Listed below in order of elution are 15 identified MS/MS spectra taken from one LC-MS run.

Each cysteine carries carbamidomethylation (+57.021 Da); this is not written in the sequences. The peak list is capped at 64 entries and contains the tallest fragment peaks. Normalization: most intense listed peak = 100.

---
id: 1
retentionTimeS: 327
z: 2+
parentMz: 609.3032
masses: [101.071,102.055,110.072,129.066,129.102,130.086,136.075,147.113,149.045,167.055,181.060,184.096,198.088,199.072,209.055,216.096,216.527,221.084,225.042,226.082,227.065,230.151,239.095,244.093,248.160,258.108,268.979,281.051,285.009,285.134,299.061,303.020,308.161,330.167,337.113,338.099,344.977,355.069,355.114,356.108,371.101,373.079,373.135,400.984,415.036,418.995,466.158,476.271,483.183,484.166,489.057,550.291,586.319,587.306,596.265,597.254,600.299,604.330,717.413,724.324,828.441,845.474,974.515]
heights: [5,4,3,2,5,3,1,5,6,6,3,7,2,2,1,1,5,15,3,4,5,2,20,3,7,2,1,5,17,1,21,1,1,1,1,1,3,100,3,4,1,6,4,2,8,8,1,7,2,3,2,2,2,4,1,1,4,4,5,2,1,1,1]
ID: QDEQLQK[Succinyl]TK 99%
Formula: C50H84N14O21 | Explained intensity: 25% | Bonds covered: 7 of 8 | Neutral mass: 1216.592 Da
Interpreted peaks: 147.113 = y1, 248.160 = y2, 476.271 = y3, 604.330 = y4, 717.413 = y5, 845.474 = y6, 974.515 = y7, 244.093 = b2, 373.135 = b3, 129.102 = y1-H2O, 130.086 = y1-NH3, 230.151 = y2-H2O, 586.319 = y4-H2O, 587.306 = y4-NH3, 828.441 = y6-NH3, 226.082 = b2-H2O, 227.065 = b2-NH3, 356.108 = b3-NH3, 483.183 = b4-H2O, 484.166 = b4-NH3, 596.265 = b5-H2O, 597.254 = b5-NH3, 724.324 = b6-H2O, 101.071 = a1, 216.096 = a2, 600.299 = prec-H2O++, 102.055 = imm E

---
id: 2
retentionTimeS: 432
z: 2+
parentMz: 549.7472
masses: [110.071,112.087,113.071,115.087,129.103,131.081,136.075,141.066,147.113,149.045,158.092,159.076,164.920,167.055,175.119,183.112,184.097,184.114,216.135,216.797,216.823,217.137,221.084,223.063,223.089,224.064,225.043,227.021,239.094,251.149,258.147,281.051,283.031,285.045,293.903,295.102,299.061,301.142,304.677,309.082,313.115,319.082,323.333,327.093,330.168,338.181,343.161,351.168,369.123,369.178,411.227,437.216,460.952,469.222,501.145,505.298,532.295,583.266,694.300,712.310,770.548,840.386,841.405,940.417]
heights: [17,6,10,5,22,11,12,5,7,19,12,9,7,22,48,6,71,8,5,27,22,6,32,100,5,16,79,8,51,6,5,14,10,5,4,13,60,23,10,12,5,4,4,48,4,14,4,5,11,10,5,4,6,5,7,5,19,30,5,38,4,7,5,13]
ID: GTK[Succinyl]ENMYR 99%
Formula: C45H71N13O17S | Explained intensity: 20% | Bonds covered: 6 of 7 | Neutral mass: 1097.480 Da
Interpreted peaks: 175.119 = y1, 338.181 = y2, 469.222 = y3, 583.266 = y4, 712.310 = y5, 940.417 = y6, 159.076 = b2, 158.092 = y1-NH3, 694.300 = y5-H2O, 141.066 = b2-H2O, 369.178 = b3-H2O, 131.081 = a2, 112.087 = imm R-NH3, 136.075 = imm Y

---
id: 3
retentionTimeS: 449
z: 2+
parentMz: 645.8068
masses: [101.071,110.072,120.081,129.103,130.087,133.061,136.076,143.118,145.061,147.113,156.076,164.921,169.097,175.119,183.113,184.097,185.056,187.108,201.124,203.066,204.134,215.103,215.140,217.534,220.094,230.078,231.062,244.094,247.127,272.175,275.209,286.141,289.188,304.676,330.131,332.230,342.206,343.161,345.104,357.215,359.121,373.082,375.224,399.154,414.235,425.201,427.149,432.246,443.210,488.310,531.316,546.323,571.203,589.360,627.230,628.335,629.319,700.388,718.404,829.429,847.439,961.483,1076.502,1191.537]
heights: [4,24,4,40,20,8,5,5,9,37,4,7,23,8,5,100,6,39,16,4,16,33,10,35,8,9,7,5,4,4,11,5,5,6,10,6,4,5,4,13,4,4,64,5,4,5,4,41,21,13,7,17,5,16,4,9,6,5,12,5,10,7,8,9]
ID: VDDNEETIK[Succinyl]K 99%
Formula: C53H87N13O24 | Explained intensity: 41% | Bonds covered: 9 of 9 | Neutral mass: 1289.599 Da
Interpreted peaks: 147.113 = y1, 375.224 = y2, 488.310 = y3, 589.360 = y4, 718.404 = y5, 847.439 = y6, 961.483 = y7, 1076.502 = y8, 1191.537 = y9, 215.103 = b2, 330.131 = b3, 129.103 = y1-H2O, 130.087 = y1-NH3, 357.215 = y2-H2O, 700.388 = y5-H2O, 829.429 = y6-H2O, 427.149 = b4-NH3, 187.108 = a2, 345.104 = internal-DDN, 359.121 = internal-DNE

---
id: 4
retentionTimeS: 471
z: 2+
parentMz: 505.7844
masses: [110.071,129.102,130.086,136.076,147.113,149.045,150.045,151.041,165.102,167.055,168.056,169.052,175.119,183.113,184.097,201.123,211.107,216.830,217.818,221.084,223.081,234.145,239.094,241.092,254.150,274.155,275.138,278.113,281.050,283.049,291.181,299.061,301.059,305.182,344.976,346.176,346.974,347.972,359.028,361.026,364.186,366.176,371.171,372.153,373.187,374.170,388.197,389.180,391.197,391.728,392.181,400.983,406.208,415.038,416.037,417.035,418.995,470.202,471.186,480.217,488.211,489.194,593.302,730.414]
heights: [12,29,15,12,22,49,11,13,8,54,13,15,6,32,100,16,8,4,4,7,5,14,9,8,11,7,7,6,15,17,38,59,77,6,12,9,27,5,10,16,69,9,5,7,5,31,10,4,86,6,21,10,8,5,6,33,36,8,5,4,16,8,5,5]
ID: K[Succinyl]HNLLASK 90%
Formula: C44H75N13O14 | Explained intensity: 12% | Bonds covered: 7 of 7 | Neutral mass: 1009.554 Da
Interpreted peaks: 147.113 = y1, 234.145 = y2, 305.182 = y3, 391.728 = y7++, 366.176 = b2, 480.217 = b3, 593.302 = b4, 129.102 = y1-H2O, 130.086 = y1-NH3, 201.123 = a1, 110.071 = imm H

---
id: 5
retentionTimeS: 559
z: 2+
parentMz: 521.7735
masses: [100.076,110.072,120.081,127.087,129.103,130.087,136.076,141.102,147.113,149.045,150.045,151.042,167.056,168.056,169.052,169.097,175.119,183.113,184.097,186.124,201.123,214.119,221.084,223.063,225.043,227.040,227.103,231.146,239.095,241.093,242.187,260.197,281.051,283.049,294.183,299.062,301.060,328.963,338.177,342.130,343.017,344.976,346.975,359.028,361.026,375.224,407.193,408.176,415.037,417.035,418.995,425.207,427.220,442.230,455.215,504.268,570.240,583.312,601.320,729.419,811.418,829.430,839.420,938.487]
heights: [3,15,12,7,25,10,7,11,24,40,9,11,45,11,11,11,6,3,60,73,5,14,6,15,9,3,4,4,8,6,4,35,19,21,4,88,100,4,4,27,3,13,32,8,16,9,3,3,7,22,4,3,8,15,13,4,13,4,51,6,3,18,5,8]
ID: NVK[Succinyl]PEDIK 99%
Formula: C45H75N11O17 | Explained intensity: 33% | Bonds covered: 6 of 7 | Neutral mass: 1041.532 Da
Interpreted peaks: 147.113 = y1, 260.197 = y2, 375.224 = y3, 504.268 = y4, 601.320 = y5, 829.430 = y6, 214.119 = b2, 442.230 = b3, 129.103 = y1-H2O, 130.087 = y1-NH3, 242.187 = y2-H2O, 583.312 = y5-H2O, 811.418 = y6-H2O, 425.207 = b3-NH3, 186.124 = a2, 342.130 = internal-PED, 455.215 = internal-K[Succinyl]PE, 570.240 = internal-K[Succinyl]PED

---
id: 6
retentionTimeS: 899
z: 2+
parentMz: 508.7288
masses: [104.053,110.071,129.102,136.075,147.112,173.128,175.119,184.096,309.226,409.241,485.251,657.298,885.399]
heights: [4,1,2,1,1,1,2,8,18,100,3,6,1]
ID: MK[Succinyl]GDYFR 90%
Formula: C45H65N11O14S | Explained intensity: 12% | Bonds covered: 4 of 6 | Neutral mass: 1015.443 Da
Interpreted peaks: 175.119 = y1, 485.251 = y3, 657.298 = y5, 885.399 = y6, 104.053 = imm M, 136.075 = imm Y

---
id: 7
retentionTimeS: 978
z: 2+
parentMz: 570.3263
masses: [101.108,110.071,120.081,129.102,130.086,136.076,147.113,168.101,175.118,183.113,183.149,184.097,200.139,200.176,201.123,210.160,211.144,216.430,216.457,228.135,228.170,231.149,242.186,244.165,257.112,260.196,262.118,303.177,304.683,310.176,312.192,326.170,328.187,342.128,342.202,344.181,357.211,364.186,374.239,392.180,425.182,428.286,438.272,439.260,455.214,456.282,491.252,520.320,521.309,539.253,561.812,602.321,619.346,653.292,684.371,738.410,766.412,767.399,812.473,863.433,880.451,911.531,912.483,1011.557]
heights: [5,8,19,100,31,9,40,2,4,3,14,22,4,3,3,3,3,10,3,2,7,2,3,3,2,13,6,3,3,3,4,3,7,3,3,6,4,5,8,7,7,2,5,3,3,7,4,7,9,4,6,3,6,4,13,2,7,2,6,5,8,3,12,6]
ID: KVK[Succinyl]YFNIK 99%
Formula: C55H86N12O14 | Explained intensity: 76% | Bonds covered: 7 of 7 | Neutral mass: 1138.638 Da
Interpreted peaks: 147.113 = y1, 260.196 = y2, 374.239 = y3, 521.309 = y4, 684.371 = y5, 912.483 = y6, 1011.557 = y7, 228.170 = b2, 456.282 = b3, 619.346 = b4, 310.176 = b4++, 766.412 = b5, 880.451 = b6, 129.102 = y1-H2O, 130.086 = y1-NH3, 242.186 = y2-H2O, 357.211 = y3-NH3, 210.160 = b2-H2O, 211.144 = b2-NH3, 438.272 = b3-H2O, 439.260 = b3-NH3, 602.321 = b4-NH3, 863.433 = b6-NH3, 101.108 = a1, 200.176 = a2, 428.286 = a3, 561.812 = prec-NH3++, 200.139 = internal-NI-CO, 228.135 = internal-NI, 262.118 = internal-FN, 328.187 = internal-VK[Succinyl], 364.186 = internal-K[Succinyl]Y-CO, 392.180 = internal-K[Succinyl]Y, 425.182 = internal-YFN, 491.252 = internal-VK[Succinyl]Y, 539.253 = internal-K[Succinyl]YF, 653.292 = internal-K[Succinyl]YFN, 120.081 = imm F, 136.076 = imm Y

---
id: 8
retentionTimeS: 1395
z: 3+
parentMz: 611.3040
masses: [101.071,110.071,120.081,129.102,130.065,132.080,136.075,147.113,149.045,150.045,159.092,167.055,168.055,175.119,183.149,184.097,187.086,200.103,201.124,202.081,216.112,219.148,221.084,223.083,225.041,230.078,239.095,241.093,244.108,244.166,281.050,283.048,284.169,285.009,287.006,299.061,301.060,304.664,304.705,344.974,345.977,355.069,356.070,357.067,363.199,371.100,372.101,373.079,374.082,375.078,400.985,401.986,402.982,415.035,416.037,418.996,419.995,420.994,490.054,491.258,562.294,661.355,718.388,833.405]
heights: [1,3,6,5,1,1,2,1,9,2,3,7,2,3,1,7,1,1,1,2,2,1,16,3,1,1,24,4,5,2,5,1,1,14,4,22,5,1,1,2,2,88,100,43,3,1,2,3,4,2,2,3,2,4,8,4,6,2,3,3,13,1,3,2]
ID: GWLK[Succinyl]SNVNDGVAQSTR 90%
Formula: C77H122N24O28 | Explained intensity: 8% | Bonds covered: 7 of 15 | Neutral mass: 1830.890 Da
Interpreted peaks: 175.119 = y1, 363.199 = y3, 491.258 = y4, 562.294 = y5, 718.388 = y7, 833.405 = y8, 244.108 = b2, 216.112 = a2, 101.071 = imm Q, 159.092 = imm W

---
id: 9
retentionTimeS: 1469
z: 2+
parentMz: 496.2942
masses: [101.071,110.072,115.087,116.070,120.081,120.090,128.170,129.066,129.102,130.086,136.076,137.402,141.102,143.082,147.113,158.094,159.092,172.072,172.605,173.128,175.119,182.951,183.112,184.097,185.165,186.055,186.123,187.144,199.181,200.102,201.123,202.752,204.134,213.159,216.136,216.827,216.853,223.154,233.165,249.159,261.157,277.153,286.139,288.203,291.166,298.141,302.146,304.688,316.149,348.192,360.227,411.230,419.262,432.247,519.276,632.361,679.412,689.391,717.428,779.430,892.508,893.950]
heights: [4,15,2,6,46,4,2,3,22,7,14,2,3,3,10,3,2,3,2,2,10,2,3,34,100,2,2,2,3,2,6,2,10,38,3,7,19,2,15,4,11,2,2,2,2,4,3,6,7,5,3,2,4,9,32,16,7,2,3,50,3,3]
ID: VIFLSK[Succinyl]GK 99%
Formula: C47H78N10O13 | Explained intensity: 67% | Bonds covered: 7 of 7 | Neutral mass: 990.574 Da
Interpreted peaks: 147.113 = y1, 204.134 = y2, 432.247 = y3, 519.276 = y4, 632.361 = y5, 779.430 = y6, 892.508 = y7, 213.159 = b2, 360.227 = b3, 129.102 = y1-H2O, 130.086 = y1-NH3, 186.123 = y2-H2O, 185.165 = a2, 173.128 = internal-LS-CO, 183.112 = internal-LS-H2O, 201.123 = internal-LS, 233.165 = internal-IF-CO, 261.157 = internal-IF, 286.139 = internal-K[Succinyl]G, 298.141 = internal-SK[Succinyl]-H2O, 316.149 = internal-SK[Succinyl], 348.192 = internal-FLS, 120.081 = imm F

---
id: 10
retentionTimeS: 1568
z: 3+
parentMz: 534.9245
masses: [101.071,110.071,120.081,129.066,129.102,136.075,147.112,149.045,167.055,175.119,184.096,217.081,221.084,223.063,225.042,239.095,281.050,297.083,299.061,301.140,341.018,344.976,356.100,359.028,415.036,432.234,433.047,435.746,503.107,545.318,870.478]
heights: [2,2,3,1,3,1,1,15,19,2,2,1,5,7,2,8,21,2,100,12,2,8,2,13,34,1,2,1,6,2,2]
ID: ECSEVQPK[Succinyl]LWAR 90%
Formula: C69H107N19O23S | Explained intensity: 4% | Bonds covered: 4 of 11 | Neutral mass: 1601.752 Da
Interpreted peaks: 175.119 = y1, 432.234 = y3, 545.318 = y4, 870.478 = y6, 435.746 = y6++, 101.071 = imm Q

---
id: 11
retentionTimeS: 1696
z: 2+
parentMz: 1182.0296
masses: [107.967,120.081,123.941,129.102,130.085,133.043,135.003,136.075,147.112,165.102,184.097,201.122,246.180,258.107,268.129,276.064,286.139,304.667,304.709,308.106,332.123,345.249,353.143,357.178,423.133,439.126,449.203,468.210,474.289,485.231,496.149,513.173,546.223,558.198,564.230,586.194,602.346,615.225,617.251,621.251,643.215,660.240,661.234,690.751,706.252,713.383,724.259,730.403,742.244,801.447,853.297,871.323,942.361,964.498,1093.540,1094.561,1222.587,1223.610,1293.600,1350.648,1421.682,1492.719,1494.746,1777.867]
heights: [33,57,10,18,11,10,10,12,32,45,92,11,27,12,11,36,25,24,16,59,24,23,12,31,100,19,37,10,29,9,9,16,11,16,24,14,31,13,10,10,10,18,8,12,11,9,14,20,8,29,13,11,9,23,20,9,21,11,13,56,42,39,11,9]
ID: FCDYGK[Succinyl]AAGAEEYAQQEVVK 99%
Formula: C103H151N25O37S | Explained intensity: 66% | Bonds covered: 17 of 19 | Neutral mass: 2362.045 Da
Interpreted peaks: 147.112 = y1, 246.180 = y2, 345.249 = y3, 474.289 = y4, 602.346 = y5, 730.403 = y6, 801.447 = y7, 964.498 = y8, 1093.540 = y9, 1222.587 = y10, 1350.648 = y12, 1421.682 = y13, 1492.719 = y14, 1777.867 = y16, 308.106 = b2, 423.133 = b3, 586.194 = b4, 643.215 = b5, 871.323 = b6, 942.361 = b7, 129.102 = y1-H2O, 130.085 = y1-NH3, 713.383 = y6-NH3, 558.198 = a4, 258.107 = internal-QE, 276.064 = internal-CD, 286.139 = internal-GK[Succinyl], 357.178 = internal-GK[Succinyl]A, 439.126 = internal-CDY, 449.203 = internal-YGK[Succinyl], 485.231 = internal-QQEV, 496.149 = internal-CDYG, 564.230 = internal-DYGK[Succinyl], 120.081 = imm F, 133.043 = imm C(cam), 136.075 = imm Y

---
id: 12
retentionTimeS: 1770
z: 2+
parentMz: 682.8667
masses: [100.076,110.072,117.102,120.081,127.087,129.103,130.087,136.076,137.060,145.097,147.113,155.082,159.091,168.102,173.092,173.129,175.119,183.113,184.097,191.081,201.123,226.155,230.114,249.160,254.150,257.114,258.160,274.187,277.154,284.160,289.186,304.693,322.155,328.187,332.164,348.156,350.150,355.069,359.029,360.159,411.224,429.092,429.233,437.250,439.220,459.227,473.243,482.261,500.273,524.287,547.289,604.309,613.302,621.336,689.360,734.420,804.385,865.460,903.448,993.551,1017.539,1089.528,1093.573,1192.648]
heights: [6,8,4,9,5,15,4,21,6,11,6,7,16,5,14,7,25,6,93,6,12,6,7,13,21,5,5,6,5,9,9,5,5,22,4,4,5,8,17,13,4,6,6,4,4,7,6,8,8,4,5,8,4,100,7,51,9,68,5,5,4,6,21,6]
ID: ATVK[Succinyl]MLPSYVR 99%
Formula: C61H101N15O18S | Explained intensity: 59% | Bonds covered: 9 of 10 | Neutral mass: 1363.719 Da
Interpreted peaks: 175.119 = y1, 274.187 = y2, 437.250 = y3, 524.287 = y4, 621.336 = y5, 734.420 = y6, 865.460 = y7, 1093.573 = y8, 547.289 = y8++, 1192.648 = y9, 173.092 = b2, 500.273 = b4, 604.309 = y5-NH3, 155.082 = b2-H2O, 254.150 = b3-H2O, 482.261 = b4-H2O, 613.302 = b5-H2O, 145.097 = a2, 173.129 = internal-TV-CO, 183.113 = internal-TV-H2O, 201.123 = internal-TV, 328.187 = internal-VK[Succinyl], 332.164 = internal-K[Succinyl]M-CO, 348.156 = internal-PSY, 360.159 = internal-K[Succinyl]M, 411.224 = internal-TVK[Succinyl]-H2O, 429.233 = internal-TVK[Succinyl], 459.227 = internal-VK[Succinyl]M, 473.243 = internal-K[Succinyl]ML, 136.076 = imm Y

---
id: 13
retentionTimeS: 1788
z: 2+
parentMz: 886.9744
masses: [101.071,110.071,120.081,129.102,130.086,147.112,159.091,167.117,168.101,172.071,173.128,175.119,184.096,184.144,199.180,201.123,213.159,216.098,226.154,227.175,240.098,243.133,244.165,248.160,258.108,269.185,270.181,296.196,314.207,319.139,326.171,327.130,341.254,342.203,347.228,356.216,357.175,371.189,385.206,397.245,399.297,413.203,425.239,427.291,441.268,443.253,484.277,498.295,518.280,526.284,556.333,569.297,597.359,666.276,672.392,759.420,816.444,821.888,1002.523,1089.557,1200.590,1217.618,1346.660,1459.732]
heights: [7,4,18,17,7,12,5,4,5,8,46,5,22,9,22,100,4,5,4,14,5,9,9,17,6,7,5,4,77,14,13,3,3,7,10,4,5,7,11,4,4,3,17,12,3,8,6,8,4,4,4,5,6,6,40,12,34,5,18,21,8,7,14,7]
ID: TVIIEQSWGSPK[Succinyl]VTK 99%
Formula: C80H129N19O26 | Explained intensity: 76% | Bonds covered: 12 of 14 | Neutral mass: 1771.934 Da
Interpreted peaks: 147.112 = y1, 248.160 = y2, 347.228 = y3, 672.392 = y5, 759.420 = y6, 816.444 = y7, 1002.523 = y8, 1089.557 = y9, 1217.618 = y10, 1346.660 = y11, 1459.732 = y12, 201.123 = b2, 314.207 = b3, 427.291 = b4, 556.333 = b5, 129.102 = y1-H2O, 130.086 = y1-NH3, 1200.590 = y10-NH3, 296.196 = b3-H2O, 173.128 = a2, 399.297 = a4, 199.180 = internal-II-CO, 213.159 = internal-VI, 216.098 = internal-QS, 227.175 = internal-II, 240.098 = internal-EQ-H2O, 243.133 = internal-IE, 258.108 = internal-EQ, 326.171 = internal-PK[Succinyl], 356.216 = internal-IIE, 371.189 = internal-IEQ, 413.203 = internal-SPK[Succinyl], 425.239 = internal-PK[Succinyl]V, 484.277 = internal-IIEQ, 526.284 = internal-PK[Succinyl]VT, 101.071 = imm Q, 159.091 = imm W

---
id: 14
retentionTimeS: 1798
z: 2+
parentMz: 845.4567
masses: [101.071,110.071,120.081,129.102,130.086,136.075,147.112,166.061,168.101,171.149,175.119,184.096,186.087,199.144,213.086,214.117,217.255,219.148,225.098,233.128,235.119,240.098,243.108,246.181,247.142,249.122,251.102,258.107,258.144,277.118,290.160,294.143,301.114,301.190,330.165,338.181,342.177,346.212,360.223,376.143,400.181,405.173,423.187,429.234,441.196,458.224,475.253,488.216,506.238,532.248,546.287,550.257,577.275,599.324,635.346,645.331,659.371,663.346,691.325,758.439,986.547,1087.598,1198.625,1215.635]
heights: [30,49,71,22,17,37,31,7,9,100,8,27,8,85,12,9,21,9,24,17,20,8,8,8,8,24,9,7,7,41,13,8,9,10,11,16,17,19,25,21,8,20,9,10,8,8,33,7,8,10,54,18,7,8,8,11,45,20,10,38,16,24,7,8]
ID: VVFEQTK[Succinyl]VIADNVK 99%
Formula: C76H124N18O25 | Explained intensity: 63% | Bonds covered: 11 of 13 | Neutral mass: 1688.899 Da
Interpreted peaks: 147.112 = y1, 246.181 = y2, 360.223 = y3, 546.287 = y5, 659.371 = y6, 758.439 = y7, 986.547 = y8, 1087.598 = y9, 199.144 = b2, 346.212 = b3, 475.253 = b4, 129.102 = y1-H2O, 130.086 = y1-NH3, 458.224 = y4-NH3, 1198.625 = b10-NH3, 599.324 = b10-H2O++, 171.149 = a2, 214.117 = internal-NV, 219.148 = internal-VF-CO, 240.098 = internal-EQ-H2O, 247.142 = internal-VF, 249.122 = internal-FE-CO, 258.107 = internal-EQ, 277.118 = internal-FE, 301.114 = internal-ADN, 330.165 = internal-TK[Succinyl], 400.181 = internal-ADNV, 405.173 = internal-FEQ, 429.234 = internal-TK[Succinyl]V, 101.071 = imm Q, 120.081 = imm F

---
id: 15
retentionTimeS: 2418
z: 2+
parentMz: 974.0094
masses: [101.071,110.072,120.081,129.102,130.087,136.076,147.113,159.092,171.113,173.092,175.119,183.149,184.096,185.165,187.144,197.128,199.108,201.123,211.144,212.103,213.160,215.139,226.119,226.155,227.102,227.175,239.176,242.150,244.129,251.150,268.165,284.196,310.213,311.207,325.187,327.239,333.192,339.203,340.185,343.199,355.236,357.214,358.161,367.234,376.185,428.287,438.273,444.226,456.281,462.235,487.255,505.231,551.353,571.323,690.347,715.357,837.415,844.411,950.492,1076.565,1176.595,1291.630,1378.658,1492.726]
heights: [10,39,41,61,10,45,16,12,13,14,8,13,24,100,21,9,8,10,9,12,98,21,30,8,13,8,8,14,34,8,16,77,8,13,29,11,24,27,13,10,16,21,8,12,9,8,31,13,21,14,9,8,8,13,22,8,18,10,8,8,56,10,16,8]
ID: IVAATLSDPELFK[Succinyl]EWK 99%
Formula: C91H139N19O28 | Explained intensity: 74% | Bonds covered: 13 of 15 | Neutral mass: 1946.004 Da
Interpreted peaks: 147.113 = y1, 333.192 = y2, 462.235 = y3, 690.347 = y4, 837.415 = y5, 950.492 = y6, 1176.595 = y8, 1291.630 = y9, 1378.658 = y10, 213.160 = b2, 284.196 = b3, 355.236 = b4, 456.281 = b5, 129.102 = y1-H2O, 130.087 = y1-NH3, 444.226 = y3-H2O, 438.273 = b5-H2O, 551.353 = b6-H2O, 185.165 = a2, 327.239 = a4, 428.287 = a5, 171.113 = internal-VA, 173.092 = internal-AT, 187.144 = internal-TL-CO, 197.128 = internal-TL-H2O, 199.108 = internal-PE-CO, 201.123 = internal-LS, 215.139 = internal-TL, 226.119 = internal-AAT-H2O, 227.102 = internal-PE, 242.150 = internal-VAA, 244.129 = internal-AAT, 340.185 = internal-PEL, 343.199 = internal-VAAT, 357.214 = internal-AATL, 358.161 = internal-K[Succinyl]E, 376.185 = internal-FK[Succinyl], 487.255 = internal-PELF, 505.231 = internal-FK[Succinyl]E, 844.411 = internal-PELFK[Succinyl]E, 120.081 = imm F, 159.092 = imm W

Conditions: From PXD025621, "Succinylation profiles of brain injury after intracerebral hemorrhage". The analysed material came from Mus musculus. The sample: strain: C57BL/6; material: brain tissue; treatment: sham (saline injection); time: 3 days after surgery; extract: succinyllysine-enriched peptides. Protein cleavage by trypsin. MS/MS on Q Exactive HF, fragmentation by HCD.